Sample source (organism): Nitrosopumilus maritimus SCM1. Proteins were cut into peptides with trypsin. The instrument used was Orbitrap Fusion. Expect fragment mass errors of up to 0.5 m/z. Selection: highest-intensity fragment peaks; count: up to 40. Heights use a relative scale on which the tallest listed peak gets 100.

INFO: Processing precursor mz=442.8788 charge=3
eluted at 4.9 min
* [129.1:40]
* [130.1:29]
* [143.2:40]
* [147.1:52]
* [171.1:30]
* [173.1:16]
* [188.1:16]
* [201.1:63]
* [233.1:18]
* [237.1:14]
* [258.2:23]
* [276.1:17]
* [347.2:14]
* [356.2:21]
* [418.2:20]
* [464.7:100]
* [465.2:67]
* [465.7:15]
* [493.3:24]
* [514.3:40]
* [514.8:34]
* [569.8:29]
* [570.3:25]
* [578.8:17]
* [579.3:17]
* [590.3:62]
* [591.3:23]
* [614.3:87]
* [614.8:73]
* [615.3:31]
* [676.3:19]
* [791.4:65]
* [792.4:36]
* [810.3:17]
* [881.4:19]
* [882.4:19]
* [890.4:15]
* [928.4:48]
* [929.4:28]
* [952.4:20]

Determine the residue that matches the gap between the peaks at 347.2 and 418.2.
The gap comes to 71.0. The residue that fits is alanine (A), residue mass 71.0.

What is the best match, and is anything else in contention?
VAEVHDEEAAEK
How sure: 99%

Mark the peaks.
mz,ion
147.1,y1
276.1,y2
347.2,y3
418.2,y4
676.3,y6
791.4,y7
928.4,y8
464.7,y8^2
514.3,y9^2
578.8,y10^2
614.3,y11^2
171.1,b2
129.1,y1-18
258.2,y2-18
569.8,y10-18^2
143.2,a2
792.4,y7 iso1
929.4,y8 iso1

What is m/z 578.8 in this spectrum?
The m/z 578.8 peak is y10^2, meaning the last 10 residues (EVHDEEAAEK), charge 2+.